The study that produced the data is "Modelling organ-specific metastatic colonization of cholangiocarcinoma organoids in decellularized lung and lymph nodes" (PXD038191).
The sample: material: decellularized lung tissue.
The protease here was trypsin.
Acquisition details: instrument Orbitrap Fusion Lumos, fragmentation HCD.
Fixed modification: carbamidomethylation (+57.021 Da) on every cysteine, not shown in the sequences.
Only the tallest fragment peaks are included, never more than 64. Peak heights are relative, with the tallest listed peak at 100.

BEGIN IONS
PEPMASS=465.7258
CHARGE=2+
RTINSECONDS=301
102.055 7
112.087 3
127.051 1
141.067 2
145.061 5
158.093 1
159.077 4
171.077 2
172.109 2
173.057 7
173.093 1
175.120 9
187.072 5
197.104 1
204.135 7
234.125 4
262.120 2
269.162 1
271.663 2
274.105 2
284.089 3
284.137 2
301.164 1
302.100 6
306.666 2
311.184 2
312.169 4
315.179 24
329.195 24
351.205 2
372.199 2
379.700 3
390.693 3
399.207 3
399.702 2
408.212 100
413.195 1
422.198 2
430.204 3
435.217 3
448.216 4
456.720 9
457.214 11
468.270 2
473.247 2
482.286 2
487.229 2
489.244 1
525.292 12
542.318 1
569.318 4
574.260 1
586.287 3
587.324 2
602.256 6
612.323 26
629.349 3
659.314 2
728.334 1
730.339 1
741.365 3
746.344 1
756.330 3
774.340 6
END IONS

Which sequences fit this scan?
1. DGESGRPGR - confident, 99%

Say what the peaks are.
408.21 -> y8++, 612.32 -> y6-NH3+, 329.20 -> y3+, 315.18 -> y6++, 525.29 -> y5-NH3+, 457.21 -> parent-NH3++, 456.72 -> parent-H2O++, 175.12 -> y1+, 173.06 -> b2+, 102.06 -> imm(E), 302.10 -> b3+, 602.26 -> b6+, 187.07 -> int(GE), 145.06 -> a2+, 312.17 -> y3-NH3+, 159.08 -> int(GE-CO), 741.37 -> y7-NH3+, 756.33 -> b8+, 399.21 -> y8-H2O++, 430.20 -> int(ESGR), 379.70 -> y7++, 112.09 -> imm(R-NH3), 284.09 -> b3-H2O+, 629.35 -> y6+, 399.70 -> y8-NH3++, 274.11 -> a3+, 271.66 -> y5++, 306.67 -> y6-NH3++, 468.27 -> y4-NH3+, 311.18 -> y3-H2O+, 301.16 -> int(SGR), 728.33 -> a8+, 158.09 -> y1-NH3+, 542.32 -> y5+, 574.26 -> a6+

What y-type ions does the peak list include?
y1, y3, y5, y6, y7 and y8.